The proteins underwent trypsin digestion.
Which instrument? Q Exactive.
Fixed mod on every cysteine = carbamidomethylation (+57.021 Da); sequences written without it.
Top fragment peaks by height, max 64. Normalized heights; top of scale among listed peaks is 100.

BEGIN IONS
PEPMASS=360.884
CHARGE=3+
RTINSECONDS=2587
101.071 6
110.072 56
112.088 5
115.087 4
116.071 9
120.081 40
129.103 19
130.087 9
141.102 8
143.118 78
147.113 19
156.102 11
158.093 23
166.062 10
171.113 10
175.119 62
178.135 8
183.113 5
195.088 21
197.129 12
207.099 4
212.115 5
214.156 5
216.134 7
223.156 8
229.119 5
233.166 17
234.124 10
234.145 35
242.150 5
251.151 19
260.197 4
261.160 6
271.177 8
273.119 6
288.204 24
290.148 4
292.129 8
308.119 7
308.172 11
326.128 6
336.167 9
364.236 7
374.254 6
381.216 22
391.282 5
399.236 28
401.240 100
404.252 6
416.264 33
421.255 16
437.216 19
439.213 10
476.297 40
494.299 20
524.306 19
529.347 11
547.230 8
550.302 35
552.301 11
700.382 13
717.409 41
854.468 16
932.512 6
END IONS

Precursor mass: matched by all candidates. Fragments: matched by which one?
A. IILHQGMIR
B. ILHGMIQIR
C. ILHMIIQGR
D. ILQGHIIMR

Choice B, ILHGMIQIR.

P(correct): 99%
Peak assignments:
ion	m/z
immonium Q	101.071
immonium H	110.072
immonium R-NH3	112.088
y1-NH3	158.093
y1	175.119
y2-NH3	271.177
y2	288.204
int LHG	308.172
int HGM	326.128
b3	364.236
y3-NH3	399.236
y3	416.264
b4	421.255
int LHGM	439.213
a5	524.306
y4	529.347
b5	552.301
y6-NH3	700.382
y6	717.409
y7	854.468